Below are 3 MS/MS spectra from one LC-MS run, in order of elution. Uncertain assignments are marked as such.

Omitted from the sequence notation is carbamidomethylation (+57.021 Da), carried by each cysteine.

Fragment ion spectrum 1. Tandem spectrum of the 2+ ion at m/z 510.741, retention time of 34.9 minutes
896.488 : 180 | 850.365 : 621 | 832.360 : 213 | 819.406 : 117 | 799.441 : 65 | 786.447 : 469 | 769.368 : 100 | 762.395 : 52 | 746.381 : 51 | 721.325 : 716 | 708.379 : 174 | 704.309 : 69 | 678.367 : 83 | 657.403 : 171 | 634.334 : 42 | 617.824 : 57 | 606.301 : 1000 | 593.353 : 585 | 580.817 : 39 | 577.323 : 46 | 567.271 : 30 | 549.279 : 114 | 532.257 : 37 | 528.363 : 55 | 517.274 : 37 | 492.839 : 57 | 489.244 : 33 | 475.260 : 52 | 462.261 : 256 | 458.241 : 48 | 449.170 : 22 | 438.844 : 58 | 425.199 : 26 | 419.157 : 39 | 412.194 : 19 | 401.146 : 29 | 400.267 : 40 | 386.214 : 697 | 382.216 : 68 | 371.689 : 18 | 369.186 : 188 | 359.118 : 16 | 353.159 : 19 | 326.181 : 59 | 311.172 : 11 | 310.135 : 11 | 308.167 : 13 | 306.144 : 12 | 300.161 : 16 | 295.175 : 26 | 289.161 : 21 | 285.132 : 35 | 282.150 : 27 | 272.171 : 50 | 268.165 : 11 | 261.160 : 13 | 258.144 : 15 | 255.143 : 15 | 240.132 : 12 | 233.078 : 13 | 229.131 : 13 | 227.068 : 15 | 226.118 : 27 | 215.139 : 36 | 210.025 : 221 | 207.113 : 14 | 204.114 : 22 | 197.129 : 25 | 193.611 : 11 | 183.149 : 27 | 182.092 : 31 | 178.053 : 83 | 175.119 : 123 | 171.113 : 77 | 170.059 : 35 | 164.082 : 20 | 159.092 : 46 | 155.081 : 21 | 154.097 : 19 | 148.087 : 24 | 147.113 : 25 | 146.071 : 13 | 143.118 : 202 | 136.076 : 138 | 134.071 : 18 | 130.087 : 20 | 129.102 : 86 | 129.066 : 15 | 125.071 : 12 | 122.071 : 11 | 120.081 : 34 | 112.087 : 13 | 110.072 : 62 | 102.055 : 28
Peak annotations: no ion series assigned
Best candidate: no reliable match

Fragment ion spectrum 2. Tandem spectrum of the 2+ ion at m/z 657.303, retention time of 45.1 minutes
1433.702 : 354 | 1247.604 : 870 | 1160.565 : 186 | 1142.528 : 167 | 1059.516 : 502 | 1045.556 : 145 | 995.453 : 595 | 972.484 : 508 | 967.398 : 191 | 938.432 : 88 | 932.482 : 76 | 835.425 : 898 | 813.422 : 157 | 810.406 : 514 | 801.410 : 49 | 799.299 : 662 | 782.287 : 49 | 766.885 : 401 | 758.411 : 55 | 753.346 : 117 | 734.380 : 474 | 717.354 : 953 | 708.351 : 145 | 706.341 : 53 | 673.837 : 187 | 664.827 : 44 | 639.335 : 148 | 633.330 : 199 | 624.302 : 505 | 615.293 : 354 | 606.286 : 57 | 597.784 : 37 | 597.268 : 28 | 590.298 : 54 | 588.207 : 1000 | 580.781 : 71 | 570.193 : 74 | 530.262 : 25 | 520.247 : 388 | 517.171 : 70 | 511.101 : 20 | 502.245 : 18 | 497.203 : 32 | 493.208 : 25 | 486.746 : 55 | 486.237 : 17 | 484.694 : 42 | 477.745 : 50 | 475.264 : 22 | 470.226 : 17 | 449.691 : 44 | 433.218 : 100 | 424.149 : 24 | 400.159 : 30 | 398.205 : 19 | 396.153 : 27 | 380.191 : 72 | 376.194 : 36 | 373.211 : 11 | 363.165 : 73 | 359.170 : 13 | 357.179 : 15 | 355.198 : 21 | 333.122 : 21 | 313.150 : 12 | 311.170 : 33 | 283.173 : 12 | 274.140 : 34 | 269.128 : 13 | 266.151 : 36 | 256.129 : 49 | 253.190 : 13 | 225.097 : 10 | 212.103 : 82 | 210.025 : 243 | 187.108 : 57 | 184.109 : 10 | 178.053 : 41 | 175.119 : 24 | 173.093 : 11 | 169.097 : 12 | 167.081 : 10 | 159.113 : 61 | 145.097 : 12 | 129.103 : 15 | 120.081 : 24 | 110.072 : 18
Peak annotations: no ion series assigned
Best candidate: not identified

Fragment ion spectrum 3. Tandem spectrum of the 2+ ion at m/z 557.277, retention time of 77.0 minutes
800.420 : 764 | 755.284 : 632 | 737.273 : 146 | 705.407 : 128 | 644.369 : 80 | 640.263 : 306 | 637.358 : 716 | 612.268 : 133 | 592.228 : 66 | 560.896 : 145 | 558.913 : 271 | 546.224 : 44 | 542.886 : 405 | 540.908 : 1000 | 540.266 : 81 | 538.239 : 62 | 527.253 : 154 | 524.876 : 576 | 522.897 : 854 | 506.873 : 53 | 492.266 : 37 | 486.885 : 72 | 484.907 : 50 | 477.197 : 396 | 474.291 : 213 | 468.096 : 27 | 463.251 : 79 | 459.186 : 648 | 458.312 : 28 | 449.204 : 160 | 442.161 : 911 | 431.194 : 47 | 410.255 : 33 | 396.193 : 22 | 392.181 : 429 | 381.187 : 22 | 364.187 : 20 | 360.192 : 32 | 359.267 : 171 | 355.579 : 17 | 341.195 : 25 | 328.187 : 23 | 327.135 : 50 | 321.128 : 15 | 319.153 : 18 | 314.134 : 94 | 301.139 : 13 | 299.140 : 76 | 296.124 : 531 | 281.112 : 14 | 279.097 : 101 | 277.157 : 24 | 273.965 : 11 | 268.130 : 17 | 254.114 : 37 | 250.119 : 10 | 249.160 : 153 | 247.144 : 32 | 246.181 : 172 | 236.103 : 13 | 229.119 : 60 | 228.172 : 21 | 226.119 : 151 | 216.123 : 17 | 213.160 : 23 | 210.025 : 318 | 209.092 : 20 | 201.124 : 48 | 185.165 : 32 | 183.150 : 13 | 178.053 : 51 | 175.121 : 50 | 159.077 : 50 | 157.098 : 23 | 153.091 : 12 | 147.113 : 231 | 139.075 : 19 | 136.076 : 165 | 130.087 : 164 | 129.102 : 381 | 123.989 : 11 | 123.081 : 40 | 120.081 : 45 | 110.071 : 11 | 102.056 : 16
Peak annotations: no ion series assigned
Best candidate: unassigned

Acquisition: This one is from Chlamydomonas reinhardtii. enzyme=trypsin. Mass spectrometer used: Q Exactive HF.